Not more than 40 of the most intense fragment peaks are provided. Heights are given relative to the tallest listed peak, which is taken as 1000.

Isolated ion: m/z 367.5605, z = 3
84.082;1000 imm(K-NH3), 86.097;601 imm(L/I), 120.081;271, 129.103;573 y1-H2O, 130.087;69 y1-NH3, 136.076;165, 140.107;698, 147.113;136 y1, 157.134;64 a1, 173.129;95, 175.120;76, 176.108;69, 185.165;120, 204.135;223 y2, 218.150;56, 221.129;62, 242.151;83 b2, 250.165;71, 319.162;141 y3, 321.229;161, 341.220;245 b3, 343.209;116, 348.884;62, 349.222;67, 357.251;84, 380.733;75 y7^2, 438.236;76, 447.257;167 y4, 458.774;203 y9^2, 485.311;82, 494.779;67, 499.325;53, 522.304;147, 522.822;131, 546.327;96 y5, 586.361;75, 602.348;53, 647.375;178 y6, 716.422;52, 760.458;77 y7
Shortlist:
#1 K[Propionyl]GVITVKDGK [0.80]
#2 [Propionyl]-KGVITVKDGK [0.10]
The doubt is over which residue is modified.

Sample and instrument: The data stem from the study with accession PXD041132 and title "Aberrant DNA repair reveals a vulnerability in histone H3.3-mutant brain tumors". The biological material was derived from Homo sapiens. Recorded for this sample: strain: U2OS; material: cells (histone gel bands from total extract). Enzyme: trypsin. MS instrument: Q Exactive HF | fragmentation: HCD.